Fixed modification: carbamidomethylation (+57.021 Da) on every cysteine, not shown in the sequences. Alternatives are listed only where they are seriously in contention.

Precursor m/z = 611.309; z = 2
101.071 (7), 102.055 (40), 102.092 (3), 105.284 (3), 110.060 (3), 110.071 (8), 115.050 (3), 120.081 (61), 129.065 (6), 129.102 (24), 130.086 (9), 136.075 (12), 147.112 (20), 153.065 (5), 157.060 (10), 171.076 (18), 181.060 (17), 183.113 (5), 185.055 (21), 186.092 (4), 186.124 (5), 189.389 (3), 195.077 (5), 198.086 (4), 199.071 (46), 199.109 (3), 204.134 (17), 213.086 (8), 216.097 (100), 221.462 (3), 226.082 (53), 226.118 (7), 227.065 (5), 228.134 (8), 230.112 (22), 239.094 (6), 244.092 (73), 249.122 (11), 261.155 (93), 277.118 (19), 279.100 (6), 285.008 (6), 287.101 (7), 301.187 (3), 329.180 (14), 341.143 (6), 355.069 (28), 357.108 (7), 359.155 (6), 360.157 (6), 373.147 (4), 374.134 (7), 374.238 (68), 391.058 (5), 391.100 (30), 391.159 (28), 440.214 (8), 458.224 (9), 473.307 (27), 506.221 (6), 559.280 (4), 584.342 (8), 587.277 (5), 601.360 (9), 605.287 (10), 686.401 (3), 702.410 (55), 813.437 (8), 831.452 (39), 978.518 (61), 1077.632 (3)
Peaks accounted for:
immonium Q	101.071
immonium E	102.055
GG internal	115.050
immonium F	120.081
y1-H2O	129.102
y1-NH3	130.086
y1	147.112
y2-H2O	186.124
y2	204.134
a2	216.097
b2-H2O	226.082
b2-NH3	227.065
TQ internal	230.112
b2	244.092
EF-CO internal	249.122
y3	261.155
EF internal	277.118
y6²⁺	301.187
ETQ-H2O internal	341.143
ETQ internal	359.155
b3-H2O	373.147
b3-NH3	374.134
b3	391.159
y5	473.307
FETQ internal	506.221
y6-NH3	584.342
y6	601.360
y7	702.410
y8-H2O	813.437
y8	831.452
y9	978.518
Match: NEFETQIVGGK (highly likely)
Mods: none; Calculated mass: 1220.6037 Da; Precursor neutral mass: 1220.603 Da

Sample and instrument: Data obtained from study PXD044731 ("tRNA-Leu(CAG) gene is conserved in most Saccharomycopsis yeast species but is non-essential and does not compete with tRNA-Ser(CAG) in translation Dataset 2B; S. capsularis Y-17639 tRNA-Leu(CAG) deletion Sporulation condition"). Species of origin: Saccharomycopsis capsularis. Sample details: strain: NRRL Y-17639; genotype: tRNA-Leu(CAG) deletion; material: cells; treatment: sporulation condition; medium: YM agar; time: 24 days at 25 °C. The digest was prepared with trypsin. Source instrument: Q Exactive. Where isotope peaks gave a fragment's charge, it was converted to its singly charged m/z.